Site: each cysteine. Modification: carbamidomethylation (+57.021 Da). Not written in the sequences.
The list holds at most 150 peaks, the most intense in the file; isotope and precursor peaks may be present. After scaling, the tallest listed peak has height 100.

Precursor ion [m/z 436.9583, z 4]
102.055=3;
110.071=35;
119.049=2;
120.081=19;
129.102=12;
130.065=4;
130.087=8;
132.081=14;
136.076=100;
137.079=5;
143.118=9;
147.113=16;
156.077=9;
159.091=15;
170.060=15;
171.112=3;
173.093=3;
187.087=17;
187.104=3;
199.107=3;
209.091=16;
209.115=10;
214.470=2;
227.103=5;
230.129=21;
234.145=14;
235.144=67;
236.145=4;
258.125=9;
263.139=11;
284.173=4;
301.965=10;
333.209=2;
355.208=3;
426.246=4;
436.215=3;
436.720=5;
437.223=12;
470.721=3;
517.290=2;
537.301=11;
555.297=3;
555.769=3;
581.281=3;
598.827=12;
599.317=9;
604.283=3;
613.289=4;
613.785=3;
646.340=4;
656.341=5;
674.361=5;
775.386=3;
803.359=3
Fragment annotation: 102.055 E immonium; 110.071 H immonium; 129.102 y1-H2O; 130.087 y1-NH3; 136.076 Y immonium; 137.079 Y immonium isotope; 143.118 internal VA-CO; 147.113 y1; 159.091 W immonium; 171.112 internal VA; 230.129 internal AW-CO; 235.144 a2; 236.145 a2 isotope; 258.125 internal AW; 263.139 b2; 284.173 y2; 355.208 y3; 426.246 y4; 470.721 y8^2+; 555.297 y5; 555.769 y10^2+; 604.283 y11-H2O^2+; 613.289 y11^2+; 613.785 y11^2+ isotope; 656.341 y6; 803.359 y7
Candidates, best first:
1. YVAWDGLHM[Oxidation]TEAAHK | 99%
Mods: oxidation on M9
Mass error: +0.1 ppm
Explained intensity: 62%
Cleavages seen: 11 of 14
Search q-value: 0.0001
Residues whose order the peaks leave open: Y1-V2, A3-W4, G6-L7

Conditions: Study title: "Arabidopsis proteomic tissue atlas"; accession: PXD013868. Source organism: Arabidopsis thaliana. Conditions of this sample: strain: Columbia-0; genotype: wild type. The protease used was trypsin. Setup: Q Exactive HF, HCD.